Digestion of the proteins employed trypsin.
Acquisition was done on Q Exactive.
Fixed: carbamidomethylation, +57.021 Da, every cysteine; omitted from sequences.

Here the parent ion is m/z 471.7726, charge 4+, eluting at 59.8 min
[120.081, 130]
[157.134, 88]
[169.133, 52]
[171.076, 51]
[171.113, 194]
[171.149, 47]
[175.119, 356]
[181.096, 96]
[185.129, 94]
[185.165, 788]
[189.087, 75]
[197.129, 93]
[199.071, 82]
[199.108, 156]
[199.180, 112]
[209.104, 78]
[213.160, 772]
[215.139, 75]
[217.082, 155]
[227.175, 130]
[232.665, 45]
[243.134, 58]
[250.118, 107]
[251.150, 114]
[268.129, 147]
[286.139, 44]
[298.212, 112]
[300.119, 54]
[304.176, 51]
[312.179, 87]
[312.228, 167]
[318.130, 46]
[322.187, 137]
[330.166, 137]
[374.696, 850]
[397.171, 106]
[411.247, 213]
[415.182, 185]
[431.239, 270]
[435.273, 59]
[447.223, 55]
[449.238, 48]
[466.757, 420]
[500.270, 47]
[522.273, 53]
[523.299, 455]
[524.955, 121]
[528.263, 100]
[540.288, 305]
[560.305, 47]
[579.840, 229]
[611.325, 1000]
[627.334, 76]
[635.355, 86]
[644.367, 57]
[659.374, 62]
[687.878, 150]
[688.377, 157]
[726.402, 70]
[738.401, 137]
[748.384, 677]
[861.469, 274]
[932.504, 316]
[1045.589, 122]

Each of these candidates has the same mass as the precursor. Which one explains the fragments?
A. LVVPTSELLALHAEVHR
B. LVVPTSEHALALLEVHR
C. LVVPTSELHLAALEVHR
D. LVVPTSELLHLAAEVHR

Answer: A (LVVPTSELLALHAEVHR).

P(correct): 99%
Fragment ions:
157.13: int. LA-28
169.13: int. VP-28
171.08: int. TS-18
171.11: int. PT-28
175.12: y1
181.10: int. PT-18
185.13: int. LA
185.17: a2
189.09: int. TS
197.13: int. VP
199.07: int. SE-18
199.11: int. PT
199.18: int. LL-28
209.10: int. HA
213.16: b2
215.14: int. EL-28
217.08: int. SE
227.18: int. LL
243.13: int. EL
251.15: int. LH
268.13: int. PTS-18
286.14: int. PTS
298.21: int. LLA
300.12: int. TSE-18
312.18: y2
312.23: b3
318.13: int. TSE
322.19: int. ALH
330.17: int. SEL
374.70: y6(2+)
411.25: y3
415.18: int. PTSE
431.24: y7(2+)
435.27: int. LALH
466.76: y8(2+)
522.27: y4-18
523.30: y9(2+)
524.96: y14(3+)
528.26: int. PTSEL
540.29: y4
579.84: y10(2+)
611.33: y5
635.36: y11-18(2+)
644.37: y11(2+)
687.88: y12(2+)
688.38: y12(2+) isotope
726.40: b7
738.40: y13(2+)
748.38: y6
861.47: y7
932.50: y8
1045.59: y9